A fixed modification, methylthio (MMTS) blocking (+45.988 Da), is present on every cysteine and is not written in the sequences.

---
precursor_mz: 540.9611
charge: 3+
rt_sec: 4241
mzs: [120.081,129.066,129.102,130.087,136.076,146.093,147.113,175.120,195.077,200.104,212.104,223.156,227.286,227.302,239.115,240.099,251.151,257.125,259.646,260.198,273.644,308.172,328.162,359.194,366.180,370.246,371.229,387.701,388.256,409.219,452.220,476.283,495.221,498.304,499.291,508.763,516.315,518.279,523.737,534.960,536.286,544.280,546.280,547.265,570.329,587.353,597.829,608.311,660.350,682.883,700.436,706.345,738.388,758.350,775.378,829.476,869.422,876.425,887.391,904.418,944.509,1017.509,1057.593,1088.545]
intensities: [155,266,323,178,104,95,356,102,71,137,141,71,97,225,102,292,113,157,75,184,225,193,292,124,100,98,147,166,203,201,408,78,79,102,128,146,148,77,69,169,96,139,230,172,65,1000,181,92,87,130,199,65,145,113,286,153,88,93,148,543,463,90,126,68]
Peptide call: QQGIHIDEIAQQLK
Conf.: high, 99%
Error: -1.0 ppm
Intensity explained: 78%
From protein: Replication protein A 32 kDa subunit A (RPA2A, Q9ZQ19)
Measured neutral mass: 1619.861 Da
Order not shown by the fragments: G3-I4
What each peak is: y1 147.113 | y2 260.198 | y3 388.256 | y4 516.315 | y5 587.353 | y6 700.436 | y7 829.476 | y8 944.509 | y9 1057.593 | y10^2 597.829 | y12^2 682.883 | b2 257.125 | y1-H2O 129.102 | y1-NH3 130.087 | y3-H2O 370.246 | y3-NH3 371.229 | y4-H2O 498.304 | y4-NH3 499.291 | y5-NH3 570.329 | b2-H2O 239.115 | b2-NH3 240.099 | b4-H2O 409.219 | b5-H2O 546.280 | b5-NH3 547.265 | b5-H2O^2 273.644 | b6-NH3 660.350 | b7-NH3 775.378 | b7-H2O^2 387.701 | b8-NH3 904.418 | b8-H2O^2 452.220 | b9-NH3 1017.509 | b9-H2O^2 508.763 | b10-NH3 1088.545 | b10-H2O^2 544.280 | b11-H2O^2 608.311 | prec-H2O^3 534.960 | internal AQ 200.104 | internal IH-CO 223.156 | internal IH 251.151 | internal GIH 308.172 | internal AQQ 328.162 | internal HID 366.180 | internal HIDE 495.221

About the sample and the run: The sample was sourced from Arabidopsis thaliana. Sample conditions: strain: Col-0; material: seedlings, 7-day-old; extract: streptavidin pull-down of biotinylated proteins, on-bead trypsin digest. The proteins were cleaved with trypsin. Measured on Orbitrap Exploris 480 (HCD).